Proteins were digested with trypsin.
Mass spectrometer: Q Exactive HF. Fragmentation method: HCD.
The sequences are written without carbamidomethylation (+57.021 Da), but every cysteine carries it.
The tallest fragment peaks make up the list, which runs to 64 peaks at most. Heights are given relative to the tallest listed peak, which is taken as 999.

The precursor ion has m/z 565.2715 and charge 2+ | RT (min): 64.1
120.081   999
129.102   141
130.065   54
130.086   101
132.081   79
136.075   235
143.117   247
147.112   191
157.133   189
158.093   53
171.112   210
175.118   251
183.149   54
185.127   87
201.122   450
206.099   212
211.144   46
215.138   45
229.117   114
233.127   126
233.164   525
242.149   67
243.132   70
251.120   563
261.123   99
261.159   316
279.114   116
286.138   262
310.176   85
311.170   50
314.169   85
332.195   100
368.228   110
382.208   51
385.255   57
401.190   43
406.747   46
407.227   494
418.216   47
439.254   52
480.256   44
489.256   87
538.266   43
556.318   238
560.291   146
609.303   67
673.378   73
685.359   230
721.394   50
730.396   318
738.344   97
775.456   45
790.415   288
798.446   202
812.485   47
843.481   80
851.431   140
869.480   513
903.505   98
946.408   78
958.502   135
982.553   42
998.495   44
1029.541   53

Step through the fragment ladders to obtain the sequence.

The neutral mass calculated from the precursor m/z 565.2715 and charge 2+ is 1128.528 Da.

y ions read from the C-terminal end; the starting point is water plus a proton (19.018):
y1 147.112: +128.094 = K
y2 310.176: +163.064 = Y
y3 407.227: +97.051 = P
y4 538.266: +131.039 = M
y5 609.303: +71.037 = A
y6 738.344: +129.041 = E
y7 851.431: +113.087 = L/I
y8 998.495: +147.064 = F
From the end of the y ladder to the whole peptide (MH+): 131.04 = M

The matched peptide reads MFLEAMPYK and has a calculated mass of 1128.535 Da. The mass differences alone cannot distinguish L from I.

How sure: 0.99
Matched peaks: y1 147.11; y2 310.18; y3 407.23; y4 538.27; y5 609.30; y6 738.34; y7 851.43; y8 998.50; b2 279.11; y1-H2O 129.10; y1-NH3 130.09; y4-NH3²⁺ 261.12; a2 251.12; internal-LEA 314.17; immonium F 120.08; immonium Y 136.08